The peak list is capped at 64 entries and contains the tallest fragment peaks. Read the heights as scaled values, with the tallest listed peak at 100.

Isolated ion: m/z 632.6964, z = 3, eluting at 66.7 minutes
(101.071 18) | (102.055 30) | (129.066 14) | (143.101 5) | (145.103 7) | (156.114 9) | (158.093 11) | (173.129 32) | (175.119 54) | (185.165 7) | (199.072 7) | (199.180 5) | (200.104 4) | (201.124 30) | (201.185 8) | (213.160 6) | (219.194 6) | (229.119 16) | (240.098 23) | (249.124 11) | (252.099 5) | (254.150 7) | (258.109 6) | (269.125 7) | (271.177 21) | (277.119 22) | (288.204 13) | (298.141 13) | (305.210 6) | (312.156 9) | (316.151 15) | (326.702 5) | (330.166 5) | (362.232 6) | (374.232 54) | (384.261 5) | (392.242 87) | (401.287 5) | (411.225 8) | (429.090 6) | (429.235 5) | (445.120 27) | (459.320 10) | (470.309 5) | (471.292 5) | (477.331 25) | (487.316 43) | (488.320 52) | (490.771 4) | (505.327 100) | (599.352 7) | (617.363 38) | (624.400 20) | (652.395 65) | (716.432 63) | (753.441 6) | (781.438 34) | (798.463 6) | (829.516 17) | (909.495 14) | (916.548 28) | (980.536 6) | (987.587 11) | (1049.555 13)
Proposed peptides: {"(+304.21)-SIFEQASIVESLLR": "99%"}
Modifications: an iTRAQ 8-plex tag on the N-terminus | Molecular formula: C78[13C]7H142N21[15N]O26 | Share of listed intensity explained: 83% | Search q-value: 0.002 | Neutral mass: 1895.067 Da
Annotated peaks: 101.07 (imm. Q) | 102.06 (imm. E) | 158.09 (y1-NH3+) | 173.13 (int SI-CO) | 175.12 (y1+) | 185.17 (int IV-CO) | 200.10 (int QA) | 201.12 (int SI) | 213.16 (int IV) | 229.12 (int VE) | 240.10 (int EQ-H2O) | 249.12 (int FE-CO) | 258.11 (int EQ) | 271.18 (y2-NH3+) | 277.12 (int FE) | 288.20 (y2+) | 298.14 (int VES-H2O) | 305.21 (whole tag) | 312.16 (int ESL-H2O) | 316.15 (int VES) | 330.17 (int ESL) | 384.26 (y3-NH3+) | 392.24 (b1+) | 401.29 (y3+) | 429.24 (int SIVE) | 470.31 (y4-H2O+) | 471.29 (y4-NH3+) | 477.33 (a2+) | 487.32 (b2-H2O+) | 488.32 (y4+) | 505.33 (b2+) | 599.35 (y5-H2O+) | 617.36 (y5+) | 624.40 (a3+) | 652.40 (b3+) | 716.43 (y6+) | 753.44 (a4+) | 781.44 (b4+) | 829.52 (y7+) | 909.50 (b5+) | 916.55 (y8+) | 980.54 (b6+) | 987.59 (y9+) | 1049.56 (b7-H2O+)

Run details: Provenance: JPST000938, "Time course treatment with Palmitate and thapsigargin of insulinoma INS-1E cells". Origin (species): Rattus rattus. Experimental condition: material: INS-1E insulinoma cells; strain: INS-1E. Enzyme used for proteolysis: trypsin. The fragmentation method was HCD, and the measurements were made on LTQ Orbitrap Velos.